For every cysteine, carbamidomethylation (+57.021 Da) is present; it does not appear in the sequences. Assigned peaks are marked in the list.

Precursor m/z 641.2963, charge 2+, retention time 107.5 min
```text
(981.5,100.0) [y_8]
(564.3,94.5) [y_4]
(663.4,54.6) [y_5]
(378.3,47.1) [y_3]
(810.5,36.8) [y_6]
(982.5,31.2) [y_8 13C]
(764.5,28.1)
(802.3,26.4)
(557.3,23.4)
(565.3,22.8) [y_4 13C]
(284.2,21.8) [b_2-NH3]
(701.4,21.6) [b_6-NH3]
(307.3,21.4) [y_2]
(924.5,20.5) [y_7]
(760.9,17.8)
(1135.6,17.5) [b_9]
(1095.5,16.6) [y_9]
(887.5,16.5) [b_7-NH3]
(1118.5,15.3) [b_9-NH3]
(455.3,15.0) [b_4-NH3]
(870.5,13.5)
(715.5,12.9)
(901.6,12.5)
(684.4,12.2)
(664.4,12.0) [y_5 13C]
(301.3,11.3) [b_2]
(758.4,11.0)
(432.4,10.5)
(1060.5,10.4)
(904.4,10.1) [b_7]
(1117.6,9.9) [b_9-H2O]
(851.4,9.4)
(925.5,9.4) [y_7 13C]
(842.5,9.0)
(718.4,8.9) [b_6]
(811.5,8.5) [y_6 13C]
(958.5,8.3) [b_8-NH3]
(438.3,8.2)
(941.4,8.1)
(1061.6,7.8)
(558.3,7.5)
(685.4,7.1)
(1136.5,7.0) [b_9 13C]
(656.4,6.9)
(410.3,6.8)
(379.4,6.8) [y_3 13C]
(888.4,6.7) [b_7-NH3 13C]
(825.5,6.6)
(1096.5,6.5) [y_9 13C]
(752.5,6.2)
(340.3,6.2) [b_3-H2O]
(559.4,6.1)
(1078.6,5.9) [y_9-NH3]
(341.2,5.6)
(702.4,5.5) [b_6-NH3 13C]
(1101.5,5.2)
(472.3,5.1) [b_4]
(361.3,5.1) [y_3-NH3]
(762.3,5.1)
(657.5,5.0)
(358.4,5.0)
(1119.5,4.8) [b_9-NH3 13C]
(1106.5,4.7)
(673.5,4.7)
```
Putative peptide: WNGNFVWACK
Confidence: 99%
Mods: only the fixed ones
Monoisotopic mass: 1280.5761 Da
Precursor mass error: +1.5 ppm
Neutral mass: 1280.578 Da
Residues the ladder does not order: none

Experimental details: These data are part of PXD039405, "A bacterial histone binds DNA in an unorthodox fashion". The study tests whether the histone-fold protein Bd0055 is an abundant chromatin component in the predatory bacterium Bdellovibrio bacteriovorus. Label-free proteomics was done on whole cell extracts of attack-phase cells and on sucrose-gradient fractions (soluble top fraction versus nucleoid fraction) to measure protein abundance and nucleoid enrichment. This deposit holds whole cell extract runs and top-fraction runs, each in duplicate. Proteolysis was carried out with trypsin. Ions fragmented via CID. Expect fragment mass errors of up to 0.5 m/z.